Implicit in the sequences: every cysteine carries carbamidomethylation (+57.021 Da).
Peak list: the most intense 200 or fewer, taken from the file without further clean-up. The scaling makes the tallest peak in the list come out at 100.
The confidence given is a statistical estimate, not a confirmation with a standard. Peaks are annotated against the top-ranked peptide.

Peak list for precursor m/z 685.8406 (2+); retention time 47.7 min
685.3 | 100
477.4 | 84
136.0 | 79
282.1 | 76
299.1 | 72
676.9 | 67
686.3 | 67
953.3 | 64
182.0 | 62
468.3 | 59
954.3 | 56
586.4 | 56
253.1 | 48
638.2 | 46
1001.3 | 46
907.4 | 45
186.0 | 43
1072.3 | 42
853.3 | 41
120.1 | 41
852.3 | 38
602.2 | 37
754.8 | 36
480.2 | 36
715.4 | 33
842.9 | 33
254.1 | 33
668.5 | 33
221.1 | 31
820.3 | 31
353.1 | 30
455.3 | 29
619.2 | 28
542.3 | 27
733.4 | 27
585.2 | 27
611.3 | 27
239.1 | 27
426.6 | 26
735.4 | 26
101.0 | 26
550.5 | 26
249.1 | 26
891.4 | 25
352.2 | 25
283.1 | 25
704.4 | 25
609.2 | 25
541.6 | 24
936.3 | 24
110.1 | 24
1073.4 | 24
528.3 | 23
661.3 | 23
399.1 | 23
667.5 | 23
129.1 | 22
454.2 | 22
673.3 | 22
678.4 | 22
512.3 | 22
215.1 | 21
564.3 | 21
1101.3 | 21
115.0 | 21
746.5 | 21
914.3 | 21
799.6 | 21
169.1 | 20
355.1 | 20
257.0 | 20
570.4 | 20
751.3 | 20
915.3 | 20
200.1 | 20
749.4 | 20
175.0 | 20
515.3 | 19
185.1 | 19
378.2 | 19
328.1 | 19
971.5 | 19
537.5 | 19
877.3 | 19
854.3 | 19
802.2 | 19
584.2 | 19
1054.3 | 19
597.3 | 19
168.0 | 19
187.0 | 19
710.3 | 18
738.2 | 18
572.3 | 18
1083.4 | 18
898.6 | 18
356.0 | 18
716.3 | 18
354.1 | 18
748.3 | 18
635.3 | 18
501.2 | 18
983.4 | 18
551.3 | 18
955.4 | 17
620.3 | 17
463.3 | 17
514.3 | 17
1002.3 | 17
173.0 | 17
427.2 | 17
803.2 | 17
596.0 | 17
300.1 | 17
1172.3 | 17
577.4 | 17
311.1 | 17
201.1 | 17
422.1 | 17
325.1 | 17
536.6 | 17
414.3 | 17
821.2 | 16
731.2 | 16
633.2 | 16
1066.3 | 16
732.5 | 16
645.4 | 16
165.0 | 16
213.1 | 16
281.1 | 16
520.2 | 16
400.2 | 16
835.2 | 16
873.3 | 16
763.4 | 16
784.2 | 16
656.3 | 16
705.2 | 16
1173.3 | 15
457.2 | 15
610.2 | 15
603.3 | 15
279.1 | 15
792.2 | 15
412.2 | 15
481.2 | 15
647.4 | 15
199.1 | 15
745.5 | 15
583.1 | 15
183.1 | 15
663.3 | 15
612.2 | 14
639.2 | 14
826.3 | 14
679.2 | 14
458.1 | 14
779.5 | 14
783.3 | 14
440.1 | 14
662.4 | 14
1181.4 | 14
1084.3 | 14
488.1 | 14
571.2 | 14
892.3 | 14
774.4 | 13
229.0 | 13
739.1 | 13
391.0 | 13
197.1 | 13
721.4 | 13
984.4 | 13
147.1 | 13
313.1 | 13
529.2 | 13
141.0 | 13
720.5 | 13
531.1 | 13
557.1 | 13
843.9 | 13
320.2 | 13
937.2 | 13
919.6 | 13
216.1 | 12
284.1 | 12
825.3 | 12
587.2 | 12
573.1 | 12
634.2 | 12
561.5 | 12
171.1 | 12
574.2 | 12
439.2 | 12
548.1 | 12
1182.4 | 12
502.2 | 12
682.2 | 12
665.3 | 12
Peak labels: 101.0 a_1, 120.1 imm(F), 136.0 imm(Y), 168.0 b_2-H2O, 182.0 y_1, 186.0 b_2, 253.1 y_2, 281.1 b_3-H2O, 282.1 b_3-NH3, 299.1 b_3, 353.1 b_4-NH3, 439.2 b_5-H2O, 457.2 b_5, 501.2 y_4, 602.2 b_6-H2O, 603.3 b_6-H2O isotope, 638.2 y_5, 639.2 y_5 isotope, 676.9 parent-H2O++, 733.4 b_7, 751.3 y_6, 914.3 y_7, 971.5 b_9, 1001.3 y_8, 1002.3 y_8 isotope, 1072.3 y_9, 1073.4 y_9 isotope
Assignment: QGLASYLHTFAY
Est. probability: 99%
Other contenders: none
Chemical formula: C65H91N15O18
Calculated monoisotopic mass: 1369.6667 Da
Precursor mass error: -0.0 ppm
Explained intensity: 21%
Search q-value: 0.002
Organism: Homo sapiens
Measured neutral mass: 1369.667 Da

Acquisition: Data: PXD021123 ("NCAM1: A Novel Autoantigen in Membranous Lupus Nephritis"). Derived from Homo sapiens. The sample: material: frozen kidney biopsy tissue; extract: IgG co-immunoprecipitation (protein G beads). enzyme=trypsin. Fragmentation by HCD; spectra measured on Orbitrap Fusion Lumos. Fragment masses are of low resolution, good to about 0.5 m/z.